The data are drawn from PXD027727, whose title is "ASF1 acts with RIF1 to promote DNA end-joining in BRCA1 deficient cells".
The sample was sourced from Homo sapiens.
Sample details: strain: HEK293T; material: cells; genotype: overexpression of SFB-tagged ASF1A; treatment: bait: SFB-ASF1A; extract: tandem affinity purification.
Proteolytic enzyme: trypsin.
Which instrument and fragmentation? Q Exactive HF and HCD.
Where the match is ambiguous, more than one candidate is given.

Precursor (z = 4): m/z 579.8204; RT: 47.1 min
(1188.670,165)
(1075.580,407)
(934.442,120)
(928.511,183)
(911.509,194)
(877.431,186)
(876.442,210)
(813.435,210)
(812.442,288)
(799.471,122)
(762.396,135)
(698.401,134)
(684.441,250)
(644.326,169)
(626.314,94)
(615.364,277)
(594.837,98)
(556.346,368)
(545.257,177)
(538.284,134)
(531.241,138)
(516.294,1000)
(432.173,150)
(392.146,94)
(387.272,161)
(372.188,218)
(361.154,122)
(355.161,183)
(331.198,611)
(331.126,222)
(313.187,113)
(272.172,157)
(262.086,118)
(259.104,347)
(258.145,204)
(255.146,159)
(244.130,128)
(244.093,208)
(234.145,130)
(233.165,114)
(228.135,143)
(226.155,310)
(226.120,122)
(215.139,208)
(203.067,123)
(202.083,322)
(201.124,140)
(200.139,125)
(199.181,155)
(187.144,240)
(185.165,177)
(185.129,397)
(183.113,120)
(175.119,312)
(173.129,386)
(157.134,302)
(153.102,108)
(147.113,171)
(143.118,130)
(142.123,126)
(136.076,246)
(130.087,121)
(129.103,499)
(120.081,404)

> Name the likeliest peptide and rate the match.
1) ITSDQVINSGLIFEDKPKPSK	0.99

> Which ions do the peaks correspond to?
mz,ion
331.198,y3+
129.103,y1-H2O+
1075.580,y9+
120.081,Imm-F
556.346,y5+
259.104,int(NSG)
684.441,y6+
187.144,a2+
331.126,int(SDQ)
372.188,int(INSG)
215.139,b2+
258.145,int(SGL)
928.511,y8+
545.257,b5+
147.113,y1+
644.326,b6+
1188.670,y10+
432.173,int(TSDQ)
234.145,y2+
799.471,y7+
130.087,y1-NH3+
313.187,y3-H2O+
594.837,y10++
392.146,int(FED)
626.314,b6-H2O+